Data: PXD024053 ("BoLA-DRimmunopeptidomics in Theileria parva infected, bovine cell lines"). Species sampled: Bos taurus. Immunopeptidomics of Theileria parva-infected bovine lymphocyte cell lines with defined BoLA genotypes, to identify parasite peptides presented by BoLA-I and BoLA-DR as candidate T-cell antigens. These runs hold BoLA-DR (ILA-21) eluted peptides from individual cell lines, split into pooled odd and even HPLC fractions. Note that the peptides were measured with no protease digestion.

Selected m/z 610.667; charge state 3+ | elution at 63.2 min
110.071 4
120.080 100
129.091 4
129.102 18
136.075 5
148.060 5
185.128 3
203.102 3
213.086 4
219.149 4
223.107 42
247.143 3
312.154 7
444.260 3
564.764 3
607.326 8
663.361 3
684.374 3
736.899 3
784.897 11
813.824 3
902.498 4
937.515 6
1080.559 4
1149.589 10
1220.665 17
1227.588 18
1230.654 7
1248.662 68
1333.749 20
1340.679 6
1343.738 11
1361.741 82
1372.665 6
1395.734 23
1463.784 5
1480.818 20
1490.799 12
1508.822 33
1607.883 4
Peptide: LAKMYKTTPDVIFVFG - almost certain
Modifications: none | Theoretical neutral mass: 1828.9797 Da | Explained intensity: 80% | Bond coverage: 9 of 15 | Measured neutral mass: 1828.979 Da | Order not shown by the fragments: L1-A2, K3-M4, K6-T8, P9-D10, F15-G16
Peak assignments:
110.071 4 unassigned
120.080 100 immonium F
129.091 4 unassigned
129.102 18 unassigned
136.075 5 immonium Y
148.060 5 unassigned
185.128 3 b2
203.102 3 int(TT)
213.086 4 int(PD)
219.149 4 int(FV-CO)
223.107 42 y2
247.143 3 int(FV)
312.154 7 int(PDV)
444.260 3 b4
564.764 3 unassigned
607.326 8 b5
663.361 3 unassigned
684.374 3 unassigned
736.899 3 unassigned
784.897 11 unassigned
813.824 3 unassigned
902.498 4 unassigned
937.515 6 b8
1080.559 4 unassigned
1149.589 10 b10
1220.665 17 a11
1227.588 18 unassigned
1230.654 7 b11-H2O
1248.662 68 b11
1333.749 20 a12
1340.679 6 unassigned
1343.738 11 b12-H2O
1361.741 82 b12
1372.665 6 unassigned
1395.734 23 unassigned
1463.784 5 unassigned
1480.818 20 a13
1490.799 12 b13-H2O
1508.822 33 b13
1607.883 4 b14